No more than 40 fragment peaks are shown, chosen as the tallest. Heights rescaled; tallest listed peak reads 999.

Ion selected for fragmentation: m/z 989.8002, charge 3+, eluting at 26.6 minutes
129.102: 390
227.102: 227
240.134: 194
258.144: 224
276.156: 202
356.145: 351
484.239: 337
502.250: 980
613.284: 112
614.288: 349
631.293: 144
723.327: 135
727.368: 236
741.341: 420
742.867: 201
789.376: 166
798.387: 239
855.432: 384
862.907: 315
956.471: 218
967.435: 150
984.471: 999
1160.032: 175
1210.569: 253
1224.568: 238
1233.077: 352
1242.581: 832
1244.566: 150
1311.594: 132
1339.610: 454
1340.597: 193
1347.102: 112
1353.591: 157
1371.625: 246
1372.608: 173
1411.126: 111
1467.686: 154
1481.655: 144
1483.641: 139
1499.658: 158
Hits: {"RQEAELQEPEEKQEPEEKQEPEEK picked at isotope +1": "good, 90%"}
Modifications: none
Molecular formula: C123H196N34O51
Protein match: Testis-specific serine kinase substrate (TSKS, Q9UJT2)
Residues: 238-261
Species: Homo sapiens
Observed mass: 2966.379 Da (M+1 peak)
Order taken from the database: R1-E5, P9-E10, K12-Q13, P15-Q19, P21-E22, E23-K24
Fragment matches: [(276.16, "y2"), (502.25, "y4"), (631.29, "y5"), (1242.58, "y10"), (1371.63, "y11"), (614.29, "b5"), (727.37, "b6"), (855.43, "b7"), (984.47, "b8"), (1210.57, "b10"), (1339.61, "b11"), (798.39, "b13^2"), (862.91, "b14^2"), (1233.08, "b20^2"), (129.10, "y1-18"), (258.14, "y2-18"), (484.24, "y4-18"), (613.28, "y5-18"), (741.34, "y6-18"), (1224.57, "y10-18"), (789.38, "b13-18^2"), (1160.03, "b19-17^2"), (956.47, "a8"), (227.10, "int(EP)"), (356.15, "int(EPE)")]

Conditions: Source organism: Homo sapiens. Experimental condition: clinical group: histologically normal; time: adult; material: testis; extract: basic reversed-phase peptide fractionation; method: basic reversed-phase fractionation, LTQ Orbitrap Elite; fraction: 08. The proteins underwent trypsin digestion. Fragmentation type: HCD.